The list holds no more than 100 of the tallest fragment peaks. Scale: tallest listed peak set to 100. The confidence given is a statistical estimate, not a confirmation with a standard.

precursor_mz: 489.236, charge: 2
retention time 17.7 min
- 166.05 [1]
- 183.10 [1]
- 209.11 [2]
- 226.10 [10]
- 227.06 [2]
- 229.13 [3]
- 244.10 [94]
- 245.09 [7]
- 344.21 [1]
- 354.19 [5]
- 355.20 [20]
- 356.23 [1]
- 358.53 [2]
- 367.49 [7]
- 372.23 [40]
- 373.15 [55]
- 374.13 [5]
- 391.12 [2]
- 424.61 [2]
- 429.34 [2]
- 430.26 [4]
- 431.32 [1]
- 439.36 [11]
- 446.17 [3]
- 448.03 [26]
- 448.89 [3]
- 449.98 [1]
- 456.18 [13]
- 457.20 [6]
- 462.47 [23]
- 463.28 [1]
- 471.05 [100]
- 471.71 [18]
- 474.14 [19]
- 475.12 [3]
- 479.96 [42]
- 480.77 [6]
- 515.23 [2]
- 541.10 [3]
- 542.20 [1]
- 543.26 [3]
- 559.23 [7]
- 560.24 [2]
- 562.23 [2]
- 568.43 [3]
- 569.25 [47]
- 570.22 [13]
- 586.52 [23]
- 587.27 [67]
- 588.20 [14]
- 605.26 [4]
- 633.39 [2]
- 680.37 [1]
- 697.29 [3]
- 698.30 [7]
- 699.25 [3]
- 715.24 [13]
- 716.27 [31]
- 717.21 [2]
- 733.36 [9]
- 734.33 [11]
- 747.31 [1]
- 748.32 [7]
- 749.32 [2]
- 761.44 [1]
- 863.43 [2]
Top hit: EN(deam)M(ox)TLQPK
Chance of being right: 0.95
Other possibilities: none close
Mods: deamidation on N2 and oxidation on M3 | Chemical formula: C40H68N10O16S | Theoretical neutral mass: 976.4535 Da | Share of listed intensity explained: 36% | Backbone bonds with an ion: 4 of 7
Identified fragments: 244.10 is y2; 372.23 is y3; 586.52 is y5; 733.36 is y6; 245.09 is b2; 734.33 is b6; 226.10 is y2-H2O; 354.19 is y3-H2O; 355.20 is y3-NH3; 568.43 is y5-H2O; 716.27 is b6-H2O; 479.96 is prec-H2O^2+; 356.23 is y3-NH3 isotope

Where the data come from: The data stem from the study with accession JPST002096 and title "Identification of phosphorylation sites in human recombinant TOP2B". Sample: Homo sapiens. The study asks how ERK1 and ERK2 regulate TOP2B during immediate early gene transcription. Recombinant deubiquitinated human TOP2B purified from HEK293 cells was phosphorylated in vitro by ERK1 or ERK2 forms, or given kinase storage buffer only, and the TOP2B gel band was analysed to map phosphorylation sites. The sample: strain: HEK293 (protein source); material: recombinant deubiquitinated TOP2B protein, gel band; treatment: none (ERK storage buffer); method: nano C18 LC-MS/MS, LTQ-Orbitrap Velos Pro, CID top-10. Enzyme used for proteolysis: trypsin. Fragmentation was carried out by CID. MS2 resolution: low (0.5 m/z tolerance).